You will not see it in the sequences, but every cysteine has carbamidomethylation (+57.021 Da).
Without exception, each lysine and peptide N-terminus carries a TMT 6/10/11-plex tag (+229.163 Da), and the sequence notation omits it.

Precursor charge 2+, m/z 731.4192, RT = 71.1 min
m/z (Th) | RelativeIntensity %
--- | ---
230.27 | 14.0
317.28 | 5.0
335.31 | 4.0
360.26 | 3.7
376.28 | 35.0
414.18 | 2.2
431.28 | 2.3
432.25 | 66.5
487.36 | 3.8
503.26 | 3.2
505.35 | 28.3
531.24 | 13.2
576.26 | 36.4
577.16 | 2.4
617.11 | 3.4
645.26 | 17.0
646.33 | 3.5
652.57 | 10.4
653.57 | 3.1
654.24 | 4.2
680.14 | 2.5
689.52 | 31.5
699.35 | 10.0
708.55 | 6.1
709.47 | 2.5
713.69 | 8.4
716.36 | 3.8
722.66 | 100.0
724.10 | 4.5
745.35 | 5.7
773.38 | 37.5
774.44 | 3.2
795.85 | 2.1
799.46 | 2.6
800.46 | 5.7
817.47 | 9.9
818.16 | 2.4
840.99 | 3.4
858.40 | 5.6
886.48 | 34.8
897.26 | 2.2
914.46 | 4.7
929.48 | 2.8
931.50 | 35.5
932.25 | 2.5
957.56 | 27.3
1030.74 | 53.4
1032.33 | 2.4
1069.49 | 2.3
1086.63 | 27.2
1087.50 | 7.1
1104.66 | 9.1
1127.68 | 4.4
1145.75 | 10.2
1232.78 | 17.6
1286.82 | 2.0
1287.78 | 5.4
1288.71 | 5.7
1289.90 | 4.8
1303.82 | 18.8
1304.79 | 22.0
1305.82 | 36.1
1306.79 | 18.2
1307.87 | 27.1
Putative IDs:
- SDVNQLAEK	0.99
Molecular formula: C57[13C]8H110N14[15N]2O21; Calculated monoisotopic mass: 1460.8241 Da; Precursor error: -0.1 ppm; Intensity explained: 70%; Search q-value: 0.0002; Taxon: Paratrimastix pyriformis; Precursor neutral mass: 1460.824 Da; Order taken from the database: none
Labelled peaks: y1 (376.28); y2 (505.35); y3 (576.26); y4 (689.52); y5 (817.47); y6 (931.50); y7 (1030.74); y8 (1145.75); b1 (317.28); b2 (432.25); b3 (531.24); b4 (645.26); b5 (773.38); b6 (886.48); b7 (957.56); b8 (1086.63); y2-H2O (487.36); y5-H2O (799.46); y5-NH3 (800.46); y6-NH3 (914.46); y8-H2O (1127.68); b2-H2O (414.18); b8-NH3 (1069.49); a3 (503.26); a5 (745.35); a6 (858.40); a7 (929.48); p-H2O²⁺ (722.66); y3 13C (577.16); b4 13C (646.33); b5 13C (774.44); b8 13C (1087.50)

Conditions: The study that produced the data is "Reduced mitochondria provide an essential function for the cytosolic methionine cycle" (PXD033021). Source organism: Paratrimastix pyriformis. Conditions of this sample: material: cells; tmt channels: differential centrifugation subcellular fractions (LOPIT). Digestion enzyme: trypsin. Data were collected with CID fragmentation on Orbitrap Fusion. Low-resolution MS/MS; allow 0.5 m/z on fragment masses.